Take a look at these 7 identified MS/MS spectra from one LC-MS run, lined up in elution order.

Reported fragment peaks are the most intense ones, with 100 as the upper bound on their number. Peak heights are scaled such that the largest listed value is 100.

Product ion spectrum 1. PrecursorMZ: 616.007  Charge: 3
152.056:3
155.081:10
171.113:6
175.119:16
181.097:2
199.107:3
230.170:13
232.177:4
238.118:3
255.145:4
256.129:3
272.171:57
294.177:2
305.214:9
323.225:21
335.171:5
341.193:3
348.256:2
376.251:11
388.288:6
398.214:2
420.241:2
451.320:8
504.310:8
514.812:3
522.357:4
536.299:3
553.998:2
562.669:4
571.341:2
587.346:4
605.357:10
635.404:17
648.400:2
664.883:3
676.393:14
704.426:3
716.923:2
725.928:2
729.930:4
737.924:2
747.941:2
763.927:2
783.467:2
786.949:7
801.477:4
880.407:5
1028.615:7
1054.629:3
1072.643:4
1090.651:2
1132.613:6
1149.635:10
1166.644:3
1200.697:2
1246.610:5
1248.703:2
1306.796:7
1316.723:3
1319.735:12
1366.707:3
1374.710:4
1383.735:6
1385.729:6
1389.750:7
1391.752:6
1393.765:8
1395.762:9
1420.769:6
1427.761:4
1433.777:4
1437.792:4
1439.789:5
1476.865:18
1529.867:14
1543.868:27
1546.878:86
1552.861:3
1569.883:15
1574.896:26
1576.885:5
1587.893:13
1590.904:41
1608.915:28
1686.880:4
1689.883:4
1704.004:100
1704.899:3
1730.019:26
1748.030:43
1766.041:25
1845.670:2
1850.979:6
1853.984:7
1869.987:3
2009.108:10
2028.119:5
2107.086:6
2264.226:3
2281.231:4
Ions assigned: {"y1": 175.119, "y2-17": 255.145, "y2": 272.171, "cleaved tag": 305.214, "y3-98": 341.193, "a1": 348.256, "b1": 376.251, "b2": 504.310, "b3-18": 587.346, "b3": 605.357, "a4": 648.400, "b4": 676.393, "b8^2+": 704.426, "y7-98": 1072.643, "b7": 1306.796, "b9-98": 1476.865}
Best hit: [TMTpro]-AQTAPTK[TMTpro]TS[Phospho]PR
P(correct): 99%
Backbone bonds with an ion: 8 of 10

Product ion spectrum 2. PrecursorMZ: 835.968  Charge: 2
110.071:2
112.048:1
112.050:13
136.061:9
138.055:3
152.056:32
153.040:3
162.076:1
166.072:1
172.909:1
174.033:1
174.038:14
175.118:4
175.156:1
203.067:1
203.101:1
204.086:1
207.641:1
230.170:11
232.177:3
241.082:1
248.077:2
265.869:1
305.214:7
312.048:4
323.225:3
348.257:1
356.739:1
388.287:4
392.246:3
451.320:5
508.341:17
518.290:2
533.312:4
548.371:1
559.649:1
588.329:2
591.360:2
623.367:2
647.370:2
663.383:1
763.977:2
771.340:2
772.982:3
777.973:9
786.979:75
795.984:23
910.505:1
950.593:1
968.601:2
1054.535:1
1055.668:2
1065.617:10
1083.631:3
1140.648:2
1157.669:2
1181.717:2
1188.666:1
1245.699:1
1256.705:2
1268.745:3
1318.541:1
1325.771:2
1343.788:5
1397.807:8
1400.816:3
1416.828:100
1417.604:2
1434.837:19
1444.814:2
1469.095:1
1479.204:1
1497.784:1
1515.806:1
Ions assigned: {"cleaved tag": 305.214, "b1": 392.246, "y1": 451.320, "y2": 508.341, "b3-98": 518.290, "b5-98^2+": 533.312, "y6-98^2+": 591.360, "y3": 623.367, "prec-98^2+": 786.979, "b4-98": 950.593, "y4": 1055.668, "b5-98": 1065.617, "y6-98": 1181.717}
Best hit: [TMTpro]-SGS[Phospho]K[TMTpro]DGK[TMTpro]
P(correct): 99%
Backbone bonds with an ion: 5 of 6

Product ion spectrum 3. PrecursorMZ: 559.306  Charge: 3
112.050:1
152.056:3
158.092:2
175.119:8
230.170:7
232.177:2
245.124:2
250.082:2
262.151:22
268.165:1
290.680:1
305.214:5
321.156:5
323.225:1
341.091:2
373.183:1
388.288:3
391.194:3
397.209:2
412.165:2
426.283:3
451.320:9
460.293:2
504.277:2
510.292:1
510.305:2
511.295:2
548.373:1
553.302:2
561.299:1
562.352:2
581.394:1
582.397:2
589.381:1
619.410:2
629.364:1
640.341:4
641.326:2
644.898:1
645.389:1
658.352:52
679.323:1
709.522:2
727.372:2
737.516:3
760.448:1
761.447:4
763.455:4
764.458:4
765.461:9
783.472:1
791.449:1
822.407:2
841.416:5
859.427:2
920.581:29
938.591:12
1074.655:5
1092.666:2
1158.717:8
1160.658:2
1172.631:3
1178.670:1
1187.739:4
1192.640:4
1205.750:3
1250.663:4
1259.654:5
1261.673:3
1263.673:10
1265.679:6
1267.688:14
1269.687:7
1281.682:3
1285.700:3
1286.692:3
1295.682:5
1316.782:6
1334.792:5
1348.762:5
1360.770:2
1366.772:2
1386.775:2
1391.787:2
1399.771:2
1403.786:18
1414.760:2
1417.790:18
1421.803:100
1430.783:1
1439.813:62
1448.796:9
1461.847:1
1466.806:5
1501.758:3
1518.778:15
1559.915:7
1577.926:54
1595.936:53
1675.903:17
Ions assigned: {"y1-17": 158.092, "y1": 175.119, "y2-17": 245.124, "y2": 262.151, "internal PGL": 268.165, "cleaved tag": 305.214, "y3-18": 373.183, "y3": 391.194, "internal PGLE": 397.209, "b3^2+": 426.283, "y4": 504.277, "prec-18^3+": 553.302, "y5": 561.299, "y6-18": 640.341, "y6-17": 641.326, "y6": 658.352, "a1": 709.522, "y7-98": 727.372, "b1": 737.516, "y9-98": 841.416, "b4-98": 920.581, "b6-98": 1074.655, "b6": 1172.631, "b7-98": 1187.739, "b8-98": 1316.782, "b8": 1414.760, "prec": 1675.903}
Best hit: [TMTpro]-K[TMTpro]GGS[Phospho]PGLESR
P(correct): 99%
Backbone bonds with an ion: 8 of 9

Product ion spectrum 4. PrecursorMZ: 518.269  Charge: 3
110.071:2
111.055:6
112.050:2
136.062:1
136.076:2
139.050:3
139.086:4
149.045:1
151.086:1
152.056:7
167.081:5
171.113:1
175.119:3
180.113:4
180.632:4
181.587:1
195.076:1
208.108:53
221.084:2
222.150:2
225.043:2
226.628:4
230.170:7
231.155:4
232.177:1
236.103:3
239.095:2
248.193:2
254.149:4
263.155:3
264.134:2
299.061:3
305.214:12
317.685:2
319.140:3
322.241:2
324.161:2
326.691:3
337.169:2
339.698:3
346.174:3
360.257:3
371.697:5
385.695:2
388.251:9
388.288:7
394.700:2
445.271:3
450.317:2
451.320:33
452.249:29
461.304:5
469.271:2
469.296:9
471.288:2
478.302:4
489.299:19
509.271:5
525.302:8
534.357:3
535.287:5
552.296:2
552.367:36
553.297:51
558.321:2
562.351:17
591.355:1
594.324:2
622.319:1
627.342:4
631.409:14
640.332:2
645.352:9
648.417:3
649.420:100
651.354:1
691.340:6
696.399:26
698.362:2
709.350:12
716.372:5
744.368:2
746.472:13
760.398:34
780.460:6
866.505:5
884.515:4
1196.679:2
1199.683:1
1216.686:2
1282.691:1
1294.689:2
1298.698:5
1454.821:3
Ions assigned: {"cleaved tag": 305.214, "y1": 451.320, "b1": 452.249, "b2-64": 489.299, "a2": 525.302, "y2-18": 534.357, "b2-18": 535.287, "y2": 552.367, "b2": 553.297, "b3-18": 622.319, "y3-18": 631.409, "b3": 640.332, "y3": 649.420, "b4-98": 709.350, "y4": 746.472}
Best hit: [TMTpro]-M[Oxidation]TSS[Phospho]PPTK[TMTpro]
P(correct): 98%
Backbone bonds with an ion: 7 of 7

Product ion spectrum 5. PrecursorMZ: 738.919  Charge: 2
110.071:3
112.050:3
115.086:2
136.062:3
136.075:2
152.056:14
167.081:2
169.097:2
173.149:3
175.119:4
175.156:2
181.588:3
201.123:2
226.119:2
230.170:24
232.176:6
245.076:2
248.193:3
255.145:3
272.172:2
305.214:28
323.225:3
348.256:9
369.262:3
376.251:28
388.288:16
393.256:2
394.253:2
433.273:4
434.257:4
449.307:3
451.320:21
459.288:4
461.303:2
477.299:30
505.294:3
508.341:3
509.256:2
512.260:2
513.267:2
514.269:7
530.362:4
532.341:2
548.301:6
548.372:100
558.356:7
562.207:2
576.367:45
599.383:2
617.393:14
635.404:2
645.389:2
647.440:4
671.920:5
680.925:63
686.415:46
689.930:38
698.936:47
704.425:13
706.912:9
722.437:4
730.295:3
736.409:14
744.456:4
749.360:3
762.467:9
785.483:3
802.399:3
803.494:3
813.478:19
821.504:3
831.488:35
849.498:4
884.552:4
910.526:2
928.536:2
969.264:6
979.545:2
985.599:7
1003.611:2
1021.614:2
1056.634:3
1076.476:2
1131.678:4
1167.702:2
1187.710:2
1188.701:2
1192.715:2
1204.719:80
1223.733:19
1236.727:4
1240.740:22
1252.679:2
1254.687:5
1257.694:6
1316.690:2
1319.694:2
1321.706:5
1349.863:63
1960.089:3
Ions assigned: {"cleaved tag": 305.214, "a1": 348.256, "b1": 376.251, "a2": 449.307, "y1": 451.320, "b2-18": 459.288, "b2": 477.299, "y2-18": 530.362, "y2": 548.372, "b3-18": 558.356, "b3": 576.367, "y3-98": 617.393, "prec-98^2+": 689.930, "y4-98": 704.425, "b5-18": 744.456, "b5": 762.467, "y4": 802.399, "y5-98": 803.494, "b6-98": 831.488, "b7-98": 928.536, "y7-98": 1003.611}
Best hit: [TMTpro]-ATVVSS[Phospho]PK[TMTpro]
P(correct): 95%
Backbone bonds with an ion: 7 of 7

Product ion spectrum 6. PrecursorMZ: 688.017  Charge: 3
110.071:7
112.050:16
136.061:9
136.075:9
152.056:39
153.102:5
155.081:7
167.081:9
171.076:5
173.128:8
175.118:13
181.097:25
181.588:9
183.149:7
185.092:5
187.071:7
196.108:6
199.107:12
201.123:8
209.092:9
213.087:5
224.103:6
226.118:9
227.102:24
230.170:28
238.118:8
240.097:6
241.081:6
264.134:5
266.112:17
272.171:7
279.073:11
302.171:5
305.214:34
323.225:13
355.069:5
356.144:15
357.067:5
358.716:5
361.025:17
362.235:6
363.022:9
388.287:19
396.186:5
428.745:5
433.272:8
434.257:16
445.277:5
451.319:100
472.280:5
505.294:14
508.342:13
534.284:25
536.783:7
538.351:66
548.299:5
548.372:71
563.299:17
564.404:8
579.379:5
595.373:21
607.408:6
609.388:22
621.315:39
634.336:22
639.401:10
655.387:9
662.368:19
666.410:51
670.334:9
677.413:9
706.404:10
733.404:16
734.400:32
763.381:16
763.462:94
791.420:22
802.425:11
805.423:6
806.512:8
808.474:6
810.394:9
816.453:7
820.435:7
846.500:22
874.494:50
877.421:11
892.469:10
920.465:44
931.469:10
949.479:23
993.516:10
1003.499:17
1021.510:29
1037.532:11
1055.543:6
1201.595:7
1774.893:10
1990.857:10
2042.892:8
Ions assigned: {"internal PGA": 226.118, "cleaved tag": 305.214, "b1": 362.235, "y1": 451.319, "y7-98^2+": 472.280, "b3": 534.284, "y2": 538.351, "y3": 609.388, "b4": 621.315, "y4": 666.410, "a5": 706.404, "b5": 734.400, "y5": 763.462, "b6": 791.420, "y6-98": 846.500, "a7": 892.469, "b7": 920.465, "a8": 993.516, "b8-18": 1003.499, "b8": 1021.510, "b10-98": 1201.595}
Best hit: [TMTpro]-GGDSIGETPT[Phospho]PGASK[TMTpro]
P(correct): 99%
Backbone bonds with an ion: 12 of 14

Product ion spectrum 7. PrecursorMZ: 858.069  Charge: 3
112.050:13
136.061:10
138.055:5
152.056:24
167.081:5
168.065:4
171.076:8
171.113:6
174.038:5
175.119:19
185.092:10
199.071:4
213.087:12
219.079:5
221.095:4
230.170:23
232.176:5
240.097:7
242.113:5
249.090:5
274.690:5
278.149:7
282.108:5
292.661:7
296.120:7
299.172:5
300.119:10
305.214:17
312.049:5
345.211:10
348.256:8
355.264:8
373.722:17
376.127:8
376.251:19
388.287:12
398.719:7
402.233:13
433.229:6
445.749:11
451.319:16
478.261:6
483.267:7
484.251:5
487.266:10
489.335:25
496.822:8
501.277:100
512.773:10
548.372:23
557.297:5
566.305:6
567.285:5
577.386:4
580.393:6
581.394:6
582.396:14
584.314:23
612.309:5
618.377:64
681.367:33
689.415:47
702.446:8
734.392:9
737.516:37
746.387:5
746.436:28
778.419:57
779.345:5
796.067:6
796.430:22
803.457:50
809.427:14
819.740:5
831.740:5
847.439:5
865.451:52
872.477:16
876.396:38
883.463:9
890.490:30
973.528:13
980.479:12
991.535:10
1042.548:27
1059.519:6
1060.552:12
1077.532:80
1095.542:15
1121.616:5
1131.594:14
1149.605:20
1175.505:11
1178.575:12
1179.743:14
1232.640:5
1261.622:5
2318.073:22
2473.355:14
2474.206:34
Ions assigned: {"internal SP-18": 167.081, "y1": 175.119, "internal SP": 185.092, "internal PD": 213.087, "internal AM[Oxidation]": 219.079, "internal M[Oxidation]T-28": 221.095, "internal M[Oxidation]T": 249.090, "internal PDS-18": 282.108, "y5-98^2+": 292.661, "internal PDS": 300.119, "cleaved tag": 305.214, "a1": 348.256, "internal PPT[Phospho]": 376.127, "b1": 376.251, "y8-98^2+": 433.229, "y4-18": 483.267, "y4-17": 484.251, "b2": 489.335, "y4": 501.277, "y5-98": 584.314, "b3": 618.377, "y6-98": 681.367, "b4": 689.415, "b5": 746.436, "y7-98": 778.419, "y6": 779.345, "b6": 803.457, "y8-98": 865.451, "b7-18": 872.477, "y7": 876.396, "b7": 890.490, "b8-18": 973.528, "y9-98": 980.479, "b8": 991.535, "b9-18": 1060.552, "y10-98": 1077.532, "a10": 1121.616, "b10-18": 1131.594, "b10": 1149.605, "y10": 1175.505, "y11-98": 1178.575, "b11-64": 1232.640}
Best hit: [TMTpro]-ALEAGGSTSAM[Oxidation]TPDSPPT[Phospho]PTQR
P(correct): 99%
Backbone bonds with an ion: 14 of 21

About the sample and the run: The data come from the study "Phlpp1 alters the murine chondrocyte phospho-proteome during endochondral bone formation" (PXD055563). The analysed material came from Mus musculus. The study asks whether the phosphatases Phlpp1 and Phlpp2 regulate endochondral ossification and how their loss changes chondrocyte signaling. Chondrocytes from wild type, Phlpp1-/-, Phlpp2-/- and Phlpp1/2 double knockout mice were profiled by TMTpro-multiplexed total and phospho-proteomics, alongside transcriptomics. Sample conditions: material: chondrocytes; extract: phosphopeptide enriched (Fe-NTA); fraction: 02. For digestion, trypsin was used. Instrument = Orbitrap Fusion Lumos.